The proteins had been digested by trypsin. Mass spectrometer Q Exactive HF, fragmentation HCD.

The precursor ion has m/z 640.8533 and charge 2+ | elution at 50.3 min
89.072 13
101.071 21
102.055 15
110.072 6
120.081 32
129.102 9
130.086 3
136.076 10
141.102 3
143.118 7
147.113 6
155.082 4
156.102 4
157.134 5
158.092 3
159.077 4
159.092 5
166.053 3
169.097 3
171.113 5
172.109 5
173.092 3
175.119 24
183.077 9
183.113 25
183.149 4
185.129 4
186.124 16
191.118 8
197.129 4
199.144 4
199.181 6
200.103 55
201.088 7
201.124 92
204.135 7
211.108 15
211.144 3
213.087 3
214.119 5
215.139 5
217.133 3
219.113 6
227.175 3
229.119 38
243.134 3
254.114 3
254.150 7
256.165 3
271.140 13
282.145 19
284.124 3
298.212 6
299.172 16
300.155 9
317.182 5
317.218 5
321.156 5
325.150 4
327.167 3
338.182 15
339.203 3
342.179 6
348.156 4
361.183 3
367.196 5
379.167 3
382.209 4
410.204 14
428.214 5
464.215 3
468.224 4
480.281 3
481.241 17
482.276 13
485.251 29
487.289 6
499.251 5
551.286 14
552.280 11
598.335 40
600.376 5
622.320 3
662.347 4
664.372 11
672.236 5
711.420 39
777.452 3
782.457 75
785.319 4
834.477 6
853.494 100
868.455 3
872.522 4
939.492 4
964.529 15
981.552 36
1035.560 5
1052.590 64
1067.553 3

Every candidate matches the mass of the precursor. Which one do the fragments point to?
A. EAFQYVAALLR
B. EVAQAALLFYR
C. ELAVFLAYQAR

Answer B: EVAQAALLFYR.

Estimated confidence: secure
Fragment ions: y_1 (175.119); y_2 (338.182); y_3 (485.251); y_4 (598.335); y_5 (711.420); y_6 (782.457); y_7 (853.494); y_8 (981.552); y_9 (1052.590); b_2 (229.119); b_3 (300.155); b_4 (428.214); b_5 (499.251); y_1-NH3 (158.092); y_2-NH3 (321.156); y_3-NH3 (468.224); y_8-NH3 (964.529); y_9-NH3 (1035.560); b_2-H2O (211.108); b_3-H2O (282.145); b_4-H2O (410.204); b_5-H2O (481.241); b_6-H2O (552.280); a_1 (102.055); a_2 (201.124); internal-VA-CO (143.118); internal-AL-CO (157.134); internal-VA (171.113); internal-AQ-CO (172.109); internal-AL (185.129); internal-LL-CO (199.181); internal-AQ (200.103); internal-LL (227.175); internal-AAL (256.165); internal-AQA (271.140); internal-ALL (298.212); internal-VAQ (299.172); Q immonium (101.071); F immonium (120.081); Y immonium (136.076)
Apparently also in the isolation window: NVQAFVDNFVK [z=2] - y_1 (147.113); b_2 (214.119); b_3 (342.179); y_5 (622.320); y_7 (868.455); y_8 (939.492); y_9 (1067.553)